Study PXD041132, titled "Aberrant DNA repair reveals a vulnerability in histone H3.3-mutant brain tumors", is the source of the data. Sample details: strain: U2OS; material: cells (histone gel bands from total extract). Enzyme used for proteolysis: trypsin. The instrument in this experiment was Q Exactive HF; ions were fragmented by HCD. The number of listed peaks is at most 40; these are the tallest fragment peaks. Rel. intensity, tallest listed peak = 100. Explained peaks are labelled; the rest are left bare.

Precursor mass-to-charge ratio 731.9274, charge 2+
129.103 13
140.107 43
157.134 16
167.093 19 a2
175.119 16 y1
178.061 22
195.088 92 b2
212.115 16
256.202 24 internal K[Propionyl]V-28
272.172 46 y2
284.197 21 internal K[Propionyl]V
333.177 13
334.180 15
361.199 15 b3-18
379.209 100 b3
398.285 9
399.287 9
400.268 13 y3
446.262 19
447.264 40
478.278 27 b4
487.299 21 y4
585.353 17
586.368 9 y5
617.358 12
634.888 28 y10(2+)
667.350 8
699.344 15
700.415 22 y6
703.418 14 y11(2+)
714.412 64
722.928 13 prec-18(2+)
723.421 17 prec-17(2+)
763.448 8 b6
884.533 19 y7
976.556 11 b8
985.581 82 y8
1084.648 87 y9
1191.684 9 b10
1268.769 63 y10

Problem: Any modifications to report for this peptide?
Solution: The answer is yes: propionylation on K3 and propionylation on K6.

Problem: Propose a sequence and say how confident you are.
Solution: GHK[Propionyl]VTK[Propionyl]NVSKPR
ID confidence: 90%
Other candidates: -

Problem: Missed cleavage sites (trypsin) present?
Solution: No missed cleavages.

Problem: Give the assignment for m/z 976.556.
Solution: The signal at m/z 976.556 is annotated b8: the first 8 residues (GHKVTKNV), charge 1+.